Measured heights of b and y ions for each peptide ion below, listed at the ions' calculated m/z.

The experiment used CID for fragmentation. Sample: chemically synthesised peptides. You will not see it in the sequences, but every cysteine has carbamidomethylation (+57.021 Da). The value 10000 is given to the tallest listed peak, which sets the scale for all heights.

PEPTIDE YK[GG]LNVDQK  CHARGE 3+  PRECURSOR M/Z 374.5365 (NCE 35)
> 136.0744 1000 <imm(Y)>
> 147.1128 500 <y1>
> 195.6028 500 <y3++>
> 203.6079 400 <b2++>
> 245.1370 1899 <y4++>
> 260.1499 500 <b3++>
> 275.1714 4600 <y2>
> 302.1585 1200 <y5++>
> 317.1714 1899 <b4++>
> 358.7005 5298 <y6++>
> 366.7056 2800 <b5++>
> 390.1983 10000 <y3>
> 406.2085 1600 <b2>
> 424.2191 4900 <b6++>
> 479.7694 400 <y7++>
> 488.2484 5098 <b7++>
> 489.2667 5000 <y4>
> 519.2925 1000 <b3>
> 603.3097 800 <y5>
> 633.3355 2600 <b4>
> 716.3937 200 <y6>
> 732.4039 300 <b5>

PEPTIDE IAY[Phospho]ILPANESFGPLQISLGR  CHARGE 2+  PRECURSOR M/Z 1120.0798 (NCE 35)
> 428.1581 1899 <b3>
> 432.2565 1100 <y4>
> 541.2422 2700 <b4>
> 545.3406 800 <y5>
> 654.3262 2900 <b5>
> 673.3992 400 <y6>
> 751.3790 200 <b6>
> 793.4203 800 <y15++>
> 822.4161 300 <b7>
> 849.9623 400 <y16++>
> 883.5359 1000 <y8>
> 906.5043 200 <y17++>
> 936.4590 300 <b8>
> 940.5574 2500 <y9>
> 1028.0192 300 <y18++>
> 1063.5377 200 <y19++>
> 1065.5016 1200 <b9>
> 1087.6259 1200 <y10>
> 1152.5337 300 <b10>
> 1174.6578 1500 <y11>
> 1299.6021 900 <b11>
> 1303.7004 500 <y12>
> 1356.6235 600 <b12>
> 1417.7434 700 <y13>
> 1488.7805 300 <y14>
> 1566.7604 300 <b14>
> 1585.8333 10000 <y15>
> 1694.8190 500 <b15>
> 1698.9174 1000 <y16>
> 1807.9031 800 <b16>
> 1812.0015 300 <y17>

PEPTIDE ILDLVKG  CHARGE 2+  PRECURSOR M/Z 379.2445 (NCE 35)
> 204.1343 200 <y2>
> 227.1754 3799 <b2>
> 303.2027 400 <y3>
> 342.2024 1400 <b3>
> 416.2867 500 <y4>
> 455.2864 200 <b4>
> 531.3137 10000 <y5>
> 554.3548 600 <b5>
> 644.3978 900 <y6>

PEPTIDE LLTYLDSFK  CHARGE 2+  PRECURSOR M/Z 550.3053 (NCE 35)
> 227.1754 2100 <b2>
> 328.2231 700 <b3>
> 381.2133 300 <y3>
> 437.2213 500 <y7++>
> 491.2864 200 <b4>
> 496.2402 600 <y4>
> 604.3705 300 <b5>
> 609.3243 800 <y5>
> 719.3974 200 <b6>
> 772.3876 1400 <y6>
> 873.4352 10000 <y7>
> 986.5193 200 <y8>

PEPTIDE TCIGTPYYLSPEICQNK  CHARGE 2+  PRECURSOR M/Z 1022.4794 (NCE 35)
> 375.1697 200 <b3>
> 389.2143 200 <y3>
> 432.1911 100 <b4>
> 533.2388 700 <b5>
> 549.2449 1100 <y4>
> 662.3290 500 <y5>
> 756.3636 600 <y12++>
> 791.3716 100 <y6>
> 793.3549 400 <b7>
> 806.8875 300 <y13++>
> 835.3981 300 <y14++>
> 888.4244 5400 <y7>
> 891.9402 1899 <y15++>
> 956.4182 700 <b8>
> 971.9555 200 <y16++>
> 975.4564 7402 <y8>
> 1069.5023 1300 <b9>
> 1088.5405 2700 <y9>
> 1156.5343 1200 <b10>
> 1251.6038 2300 <y10>
> 1382.6296 300 <b12>
> 1414.6671 500 <y11>
> 1495.7137 900 <b13>
> 1511.7198 10000 <y12>
> 1612.7676 400 <y13>
> 1655.7444 200 <b14>
> 1669.7891 1300 <y14>
> 1782.8730 200 <y15>
> 1783.8030 200 <b15>
> 1897.8459 200 <b16>

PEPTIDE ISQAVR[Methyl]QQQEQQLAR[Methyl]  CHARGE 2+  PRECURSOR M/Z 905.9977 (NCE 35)
> 373.2558 900 <y3>
> 400.2191 900 <b4>
> 443.7407 200 <y7++>
> 463.2643 200 <b8++>
> 499.2875 1600 <b5>
> 501.3144 1000 <y4>
> 591.8149 600 <b10++>
> 629.3729 6201 <y5>
> 655.8442 1300 <b11++>
> 656.8577 700 <y10++>
> 669.4042 2000 <b6>
> 706.3918 1000 <y11++>
> 719.8735 2700 <b12++>
> 741.9104 1801 <y12++>
> 758.4155 2100 <y6>
> 776.4155 1300 <b13++>
> 797.4628 2500 <b7>
> 805.9397 1000 <y13++>
> 811.9341 1600 <b14++>
> 849.4557 800 <y14++>
> 886.4741 3601 <y7>
> 925.5214 3401 <b8>
> 1014.5327 3401 <y8>
> 1053.5800 3201 <b9>
> 1142.5913 10000 <y9>
> 1182.6226 9502 <b10>
> 1310.6812 2700 <b11>
> 1312.7080 300 <y10>
> 1411.7765 100 <y11>
> 1438.7397 2200 <b12>
> 1551.8237 1600 <b13>
> 1622.8608 7700 <b14>

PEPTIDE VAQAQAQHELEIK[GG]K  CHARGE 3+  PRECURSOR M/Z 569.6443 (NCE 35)
> 171.1128 400 <b2>
> 299.1714 800 <b3>
> 370.2085 500 <b4>
> 389.2507 300 <y2>
> 482.2358 800 <b9++>
> 498.2671 500 <b5>
> 502.3347 1000 <y3>
> 505.7851 1000 <y7++>
> 538.7778 900 <b10++>
> 603.2991 900 <b11++>
> 605.3329 2200 <y9++>
> 631.3774 1300 <y4>
> 659.8411 500 <b12++>
> 669.3622 2300 <y10++>
> 697.3628 300 <b7>
> 704.8808 6001 <y11++>
> 744.4614 500 <y5>
> 768.9101 10000 <y12++>
> 780.9101 400 <b13++>
> 804.4286 3000 <y13++>
> 873.5040 100 <y6>

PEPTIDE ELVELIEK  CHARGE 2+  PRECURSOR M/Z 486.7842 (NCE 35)
> 147.1128 900 <y1>
> 243.1339 1300 <b2>
> 251.6654 100 <y4++>
> 276.1554 4800 <y2>
> 316.1867 200 <y5++>
> 342.2024 700 <b3>
> 365.7209 6201 <y6++>
> 389.2395 5898 <y3>
> 422.2629 800 <y7++>
> 471.2449 700 <b4>
> 502.3235 9502 <y4>
> 584.3290 5000 <b5>
> 631.3661 10000 <y5>
> 697.4131 200 <b6>
> 730.4345 3601 <y6>
> 826.4557 200 <b7>

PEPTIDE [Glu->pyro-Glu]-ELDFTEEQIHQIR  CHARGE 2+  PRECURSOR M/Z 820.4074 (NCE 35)
> 288.2030 900 <y2>
> 340.1503 400 <b3>
> 416.2616 3201 <y3>
> 462.2565 200 <y7++>
> 487.2187 900 <b4>
> 526.7778 300 <y8++>
> 553.3205 10000 <y4>
> 577.3016 900 <y9++>
> 588.2664 2200 <b5>
> 650.8359 5000 <y10++>
> 666.4045 3701 <y5>
> 676.8095 100 <b11++>
> 708.3493 1100 <y11++>
> 717.3090 600 <b6>
> 794.4631 3401 <y6>
> 846.3516 1000 <b7>
> 923.5057 4199 <y7>
> 974.4102 300 <b8>
> 1052.5483 3000 <y8>
> 1087.4943 1400 <b9>
> 1153.5961 1801 <y9>
> 1224.5531 2000 <b10>
> 1352.6117 1300 <b11>
> 1465.6958 1300 <b12>

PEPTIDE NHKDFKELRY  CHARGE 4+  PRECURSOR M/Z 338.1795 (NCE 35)
> 182.0812 1100 <y1>
> 190.6057 200 <b3++>
> 226.1368 200 <y3++>
> 236.8062 200 <y5+++>
> 248.1192 2600 <b4++>
> 252.1091 1100 <b2>
> 257.4697 500 <b6+++>
> 285.8289 300 <y6+++>
> 300.4839 800 <b7+++>
> 321.6534 1500 <b5++>
> 324.1713 3999 <y7+++>
> 338.1823 300 <y2>
> 354.7056 700 <y5++>
> 366.8696 2000 <y8+++>
> 380.2041 200 <b3>
> 385.7008 1200 <b6++>
> 412.5559 6499 <y9+++>
> 428.2398 10000 <y6++>
> 450.2221 100 <b7++>
> 451.2664 2100 <y3>
> 485.7533 2200 <y7++>
> 495.2310 500 <b4>
> 549.8007 100 <y8++>
> 580.3090 1700 <y4>

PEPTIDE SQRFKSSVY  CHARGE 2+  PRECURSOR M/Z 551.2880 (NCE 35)
> 182.0812 600 <y1>
> 216.0979 500 <b2>
> 281.1496 700 <y2>
> 324.1848 500 <b5++>
> 368.1816 1000 <y3>
> 372.1990 1300 <b3>
> 411.2169 900 <b7++>
> 443.7427 400 <y7++>
> 455.2137 200 <y4>
> 460.7511 10000 <b8++>
> 507.7720 200 <y8++>
> 519.2674 2000 <b4>
> 583.3086 300 <y5>
> 647.3624 4299 <b5>
> 730.3770 400 <y6>
> 734.3944 1100 <b6>
> 821.4265 700 <b7>
> 886.4781 300 <y7>
> 920.4948 600 <b8>

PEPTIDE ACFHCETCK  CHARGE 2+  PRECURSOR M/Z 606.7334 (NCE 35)
> 232.0750 1700 <b2>
> 307.1435 1400 <y2>
> 379.1435 300 <b3>
> 408.1911 2900 <y3>
> 417.6653 1500 <y6++>
> 453.6653 300 <b7++>
> 491.1995 6401 <y7++>
> 516.2024 3799 <b4>
> 533.6806 900 <b8++>
> 537.2337 1300 <y4>
> 571.2148 5200 <y8++>
> 676.2330 1200 <b5>
> 697.2643 10000 <y5>
> 805.2756 3301 <b6>
> 834.3233 9800 <y6>
> 906.3233 2200 <b7>
> 981.3917 9399 <y7>
> 1066.3539 2000 <b8>